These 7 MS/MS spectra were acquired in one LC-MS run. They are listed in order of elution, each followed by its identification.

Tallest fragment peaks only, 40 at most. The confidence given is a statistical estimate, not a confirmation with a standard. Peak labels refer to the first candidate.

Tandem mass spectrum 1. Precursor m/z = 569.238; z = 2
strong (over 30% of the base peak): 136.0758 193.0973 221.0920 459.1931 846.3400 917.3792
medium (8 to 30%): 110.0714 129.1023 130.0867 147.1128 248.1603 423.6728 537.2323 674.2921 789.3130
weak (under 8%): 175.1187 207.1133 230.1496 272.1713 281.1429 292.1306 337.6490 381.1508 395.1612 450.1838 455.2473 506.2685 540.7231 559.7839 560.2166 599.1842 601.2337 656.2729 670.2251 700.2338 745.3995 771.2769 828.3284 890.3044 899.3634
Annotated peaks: y1 at 147.1128 | y2 at 248.1603 | y4 at 537.2323 | y5 at 674.2921 | y5 2+ at 337.6490 | y6 at 789.3130 | y6 2+ at 395.1612 | y7 at 846.3400 | y7 2+ at 423.6728 | y8 at 917.3792 | y8 2+ at 459.1931 | y9 2+ at 540.7231 | b2 at 221.0920 | b3 at 292.1306 | b6 at 601.2337 | b8 at 890.3044 | y1-H2O at 129.1023 | y1-NH3 at 130.0867 | y2-H2O at 230.1496 | y7-H2O at 828.3284 | y8-H2O at 899.3634 | y8-H2O 2+ at 450.1838 | a2 at 193.0973 | internal AGN(deam)H at 381.1508 | H immonium at 110.0714 | Y immonium at 136.0758
Putative IDs:
* GYAGN(deam)HC(cam)ETK | 99%
Calculated mass: 1136.4557 Da; Taxon: Homo sapiens

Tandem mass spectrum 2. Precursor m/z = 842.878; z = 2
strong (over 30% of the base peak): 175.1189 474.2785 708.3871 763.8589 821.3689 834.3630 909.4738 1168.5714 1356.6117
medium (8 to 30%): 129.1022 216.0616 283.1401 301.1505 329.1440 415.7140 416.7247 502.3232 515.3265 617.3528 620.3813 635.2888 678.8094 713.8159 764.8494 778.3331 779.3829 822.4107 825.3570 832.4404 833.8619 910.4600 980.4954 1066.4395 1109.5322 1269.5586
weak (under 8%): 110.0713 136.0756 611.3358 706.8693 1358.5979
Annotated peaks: y1 at 175.1189 | y4 at 474.2785 | y5 at 611.3358 | y6 at 708.3871 | y8 at 909.4738 | y9 at 980.4954 | y10 at 1109.5322 | y11 at 1269.5586 | y11 2+ at 635.2888 | y12 at 1356.6117 | y12 2+ at 678.8094 | y14 2+ at 763.8589 | b2 at 216.0616 | b3 at 329.1440 | a3 at 301.1505 | precursor-H2O 2+ at 833.8619 | precursor-NH3 2+ at 834.3630 | H immonium at 110.0713
Putative IDs:
* (carb)-DGISC(cam)EASNPHGNKR | 99%
Calculated mass: 1683.7383 Da; Taxon: Homo sapiens

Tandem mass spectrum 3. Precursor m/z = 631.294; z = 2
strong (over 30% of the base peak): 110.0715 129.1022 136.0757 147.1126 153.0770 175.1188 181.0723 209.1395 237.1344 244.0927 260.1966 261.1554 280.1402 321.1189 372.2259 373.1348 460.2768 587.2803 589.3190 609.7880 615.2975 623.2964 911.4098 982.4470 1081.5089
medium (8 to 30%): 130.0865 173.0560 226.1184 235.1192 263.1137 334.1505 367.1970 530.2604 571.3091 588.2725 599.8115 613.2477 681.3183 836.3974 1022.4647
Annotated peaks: y1 at 147.1126 | y2 at 261.1554 | y5 at 681.3183 | y7 at 911.4098 | y8 at 982.4470 | y9 at 1081.5089 | b1 at 181.0723 | b2 at 280.1402 | y1-H2O at 129.1022 | y1-NH3 at 130.0865 | a1 at 153.0770 | H immonium at 110.0715 | Y immonium at 136.0757
Putative IDs:
* (carb)-HVATEYQENK | 99%
Calculated mass: 1260.5735 Da; Taxon: Homo sapiens

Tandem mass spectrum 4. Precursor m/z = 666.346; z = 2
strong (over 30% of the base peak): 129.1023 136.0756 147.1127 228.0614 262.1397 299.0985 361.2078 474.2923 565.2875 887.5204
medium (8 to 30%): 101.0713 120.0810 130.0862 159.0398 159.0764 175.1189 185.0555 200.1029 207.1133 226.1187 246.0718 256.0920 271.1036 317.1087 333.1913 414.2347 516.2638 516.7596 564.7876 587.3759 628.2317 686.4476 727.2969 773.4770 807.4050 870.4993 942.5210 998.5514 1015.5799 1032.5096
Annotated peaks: y1 at 147.1127 | y2 at 262.1397 | y3 at 361.2078 | y4 at 474.2923 | y5 at 587.3759 | y6 at 686.4476 | y7 at 773.4770 | y8 at 887.5204 | y9 at 1015.5799 | b1 at 159.0398 | b2 at 246.0718 | b3 at 317.1087 | y1-H2O at 129.1023 | y1-NH3 at 130.0862 | y8-NH3 at 870.4993 | y9-NH3 at 998.5514 | b2-H2O at 228.0614 | b3-H2O at 299.0985 | b6-H2O at 628.2317 | b7-H2O at 727.2969 | internal SA at 159.0764 | internal AQ at 200.1029 | internal NSVI at 414.2347 | Q immonium at 101.0713
Putative IDs:
* (carb)-DSAQNSVIIVDK | 99%
Calculated mass: 1330.6729 Da; Taxon: Homo sapiens

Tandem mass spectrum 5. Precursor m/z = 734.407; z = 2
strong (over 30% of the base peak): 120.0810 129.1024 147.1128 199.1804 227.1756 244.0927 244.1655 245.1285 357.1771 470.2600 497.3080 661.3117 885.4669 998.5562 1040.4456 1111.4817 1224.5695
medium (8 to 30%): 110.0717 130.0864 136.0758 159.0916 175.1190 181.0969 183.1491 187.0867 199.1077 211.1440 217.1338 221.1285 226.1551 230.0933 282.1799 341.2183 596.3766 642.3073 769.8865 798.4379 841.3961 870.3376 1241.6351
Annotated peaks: y1 at 147.1128 | y2 at 244.1655 | y5 at 497.3080 | y6 at 596.3766 | y8 at 798.4379 | y9 at 885.4669 | y10 at 998.5562 | y12 at 1241.6351 | b2 at 227.1756 | b3 at 341.2183 | b4 at 470.2600 | y1-H2O at 129.1024 | y1-NH3 at 130.0864 | y2-H2O at 226.1551 | a2 at 199.1804 | internal NE at 244.0927 | internal LNE at 357.1771
Putative IDs:
* ILNELSSDVPGVPK | 99%
Calculated mass: 1466.7981 Da; Taxon: Homo sapiens

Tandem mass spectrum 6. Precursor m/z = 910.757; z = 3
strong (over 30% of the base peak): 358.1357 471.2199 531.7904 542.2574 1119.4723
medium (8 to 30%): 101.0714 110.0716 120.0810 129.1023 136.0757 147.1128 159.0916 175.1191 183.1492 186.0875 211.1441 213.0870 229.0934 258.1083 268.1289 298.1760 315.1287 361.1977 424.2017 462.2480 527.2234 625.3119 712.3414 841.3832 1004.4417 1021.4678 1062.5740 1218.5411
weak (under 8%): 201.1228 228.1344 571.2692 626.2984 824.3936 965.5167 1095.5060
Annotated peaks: y1 at 175.1191 | y2 at 361.1977 | y3 at 462.2480 | y4 at 625.3119 | y5 at 712.3414 | y6 at 841.3832 | y7 at 1004.4417 | y8 at 1119.4723 | y9 at 1218.5411 | y16 2+ at 1021.4678 | b2 at 229.0934 | b3 at 358.1357 | b4 at 471.2199 | b5 at 542.2574 | internal PL-CO at 183.1492 | internal LS at 201.1228 | internal PL at 211.1441 | internal PD at 213.0870 | internal QV at 228.1344 | internal QE at 258.1083 | internal PLS at 298.1760 | internal PDWQ at 527.2234 | Q immonium at 101.0714 | F immonium at 120.0810 | Y immonium at 136.0757 | W immonium at 159.0916
Putative IDs:
* (carb)-GQELAFPLSPDWQVDYESYTWR | 99%
Calculated mass: 2729.2398 Da; Taxon: Homo sapiens

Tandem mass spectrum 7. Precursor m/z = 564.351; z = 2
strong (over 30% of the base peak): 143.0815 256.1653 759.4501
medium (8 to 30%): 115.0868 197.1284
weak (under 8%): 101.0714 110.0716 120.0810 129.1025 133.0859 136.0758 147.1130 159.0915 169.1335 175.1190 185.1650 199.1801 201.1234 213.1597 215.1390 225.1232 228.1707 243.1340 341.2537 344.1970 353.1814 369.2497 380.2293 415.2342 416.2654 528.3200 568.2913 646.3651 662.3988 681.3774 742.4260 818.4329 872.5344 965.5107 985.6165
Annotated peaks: y1 at 175.1190 | y4 at 416.2654 | y6 at 662.3988 | y7 at 759.4501 | y7 2+ at 380.2293 | y8 at 872.5344 | y9 at 985.6165 | b1 at 143.0815 | b2 at 256.1653 | b3 at 369.2497 | y7-NH3 at 742.4260 | a1 at 115.0868 | a2 at 228.1707 | a3 at 341.2537 | internal PV-CO at 169.1335 | internal PV at 197.1284 | internal PVF at 344.1970 | internal PVFA at 415.2342 | internal PVFAL at 528.3200 | F immonium at 120.0810
Putative IDs:
* (carb)-VLIPVFALGR | 99%
Calculated mass: 1126.6863 Da; Taxon: Homo sapiens

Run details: The sample comes from Homo sapiens. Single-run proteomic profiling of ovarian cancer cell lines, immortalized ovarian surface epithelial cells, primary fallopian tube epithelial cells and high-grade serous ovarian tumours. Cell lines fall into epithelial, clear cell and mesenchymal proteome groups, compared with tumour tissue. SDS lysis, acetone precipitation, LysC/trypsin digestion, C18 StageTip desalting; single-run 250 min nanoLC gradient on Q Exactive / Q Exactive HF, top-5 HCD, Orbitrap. Sample details: material: cell line; strain: SNU119. Enzyme used for proteolysis: trypsin. How were the ions fragmented? By HCD.